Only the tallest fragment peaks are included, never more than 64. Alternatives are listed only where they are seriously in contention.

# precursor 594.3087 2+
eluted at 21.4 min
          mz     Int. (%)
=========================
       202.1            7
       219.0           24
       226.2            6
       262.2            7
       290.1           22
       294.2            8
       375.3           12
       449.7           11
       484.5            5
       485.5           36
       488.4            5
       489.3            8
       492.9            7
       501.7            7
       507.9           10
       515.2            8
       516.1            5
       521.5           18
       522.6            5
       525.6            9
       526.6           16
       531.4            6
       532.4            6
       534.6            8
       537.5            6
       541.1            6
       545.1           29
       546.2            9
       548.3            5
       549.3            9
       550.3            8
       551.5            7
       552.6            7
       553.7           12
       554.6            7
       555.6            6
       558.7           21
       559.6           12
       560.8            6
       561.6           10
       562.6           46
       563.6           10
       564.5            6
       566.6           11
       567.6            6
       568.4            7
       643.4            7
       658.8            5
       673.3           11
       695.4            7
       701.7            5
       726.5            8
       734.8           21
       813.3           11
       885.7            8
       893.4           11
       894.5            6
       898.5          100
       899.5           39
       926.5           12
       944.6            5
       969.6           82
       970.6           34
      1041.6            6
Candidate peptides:
- AM(+15.99)APQQGLLDK, probability 0.99
Modified residues: oxidation on M2; Elemental formula: C50H86N14O17S; Mass error: +1.0 ppm; Intensity explained: 54%; Backbone bonds with an ion: 9 of 10; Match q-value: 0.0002; Protein match: Zinc finger MYM-type protein 4 (ZMYM4, Q5VZL5); Location: 261-271; Species: Homo sapiens; Residues whose order the peaks leave open: P4-Q5
Interpreted peaks: 375.3 y3+, 488.4 y4+, 545.1 y5+, 673.3 y6+, 898.5 y8+, 449.7 y8++, 969.6 y9+, 485.5 y9++, 558.7 y10++, 219.0 b2+, 290.1 b3+, 515.2 b5+, 643.4 b6+, 813.3 b8+, 926.5 b9+, 1041.6 b10+, 546.2 y5+ isotope, 899.5 y8+ isotope, 970.6 y9+ isotope

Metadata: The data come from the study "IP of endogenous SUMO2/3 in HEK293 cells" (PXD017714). The sample was taken from Homo sapiens. The sample: strain: HEK293 Flp-In T-REx; material: cells; genotype: tetracycline-inducible BirA*-glucocorticoid receptor (wild type GR); treatment: vehicle (ethanol); time: 2 h; temperature: 37 °C (no heat shock); extract: SUMO2/3 immunoprecipitation. The protease here was trypsin. Run on LTQ Orbitrap Elite, fragmented with CID. MS2 resolution: low (0.5 m/z tolerance).